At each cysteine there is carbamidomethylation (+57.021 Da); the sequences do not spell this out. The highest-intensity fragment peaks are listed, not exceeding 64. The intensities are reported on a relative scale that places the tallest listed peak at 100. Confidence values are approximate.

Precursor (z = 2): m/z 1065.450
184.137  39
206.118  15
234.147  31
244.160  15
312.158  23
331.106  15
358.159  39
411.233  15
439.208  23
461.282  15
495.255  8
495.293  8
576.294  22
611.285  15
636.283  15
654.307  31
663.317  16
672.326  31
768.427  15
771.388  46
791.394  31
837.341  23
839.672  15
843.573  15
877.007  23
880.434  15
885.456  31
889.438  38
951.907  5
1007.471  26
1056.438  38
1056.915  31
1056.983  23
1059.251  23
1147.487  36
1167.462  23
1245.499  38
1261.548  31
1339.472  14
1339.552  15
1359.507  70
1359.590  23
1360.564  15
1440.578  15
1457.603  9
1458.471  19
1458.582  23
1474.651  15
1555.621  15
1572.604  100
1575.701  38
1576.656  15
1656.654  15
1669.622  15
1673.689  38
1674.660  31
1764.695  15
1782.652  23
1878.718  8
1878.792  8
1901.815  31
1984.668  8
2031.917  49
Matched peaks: 1572.60: y14+, 1359.51: y12+, 771.39: b7+, 358.16: b3+, 1056.44: parent-H2O++, 1575.70: y15-H3PO4+, 1673.69: y15+, 1147.49: y11-H3PO4+, 234.15: y2+, 654.31: b6-H2O+, 672.33: b6+, 791.39: y7+, 1056.92: parent-NH3++, 1261.55: y12-H3PO4+, 837.34: y15++, 1167.46: b10+, 1458.58: y13+, 576.29: y5+, 1440.58: y13-H2O+, 1474.65: y14-H3PO4+, 1555.62: y14-NH3+, 1656.65: y15-NH3+, 1669.62: b15+, 1764.70: b16-H2O+, 1878.72: b17-H2O+
Shortlist:
- EVEVTNVNS[+79.9663]DGDQSDINSK (confidence 85%)
- EVEVTNVNSDGDQS[+79.9663]DINSK (confidence 10%)
Modifications: phosphorylation on S9 | Monoisotopic mass: 2128.8798 Da | Cleavages seen: 10 of 18 | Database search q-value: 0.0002 | Measured neutral mass: 2128.885 Da | Order not fixed by the main ion series: E1-E3, N8-D10, G11-D12, Q13-S14, I16-N17, S18-K19

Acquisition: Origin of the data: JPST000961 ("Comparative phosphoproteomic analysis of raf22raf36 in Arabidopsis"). The biological material was derived from Arabidopsis thaliana. For digestion, trypsin was used. The peptides were measured on TripleTOF 5600.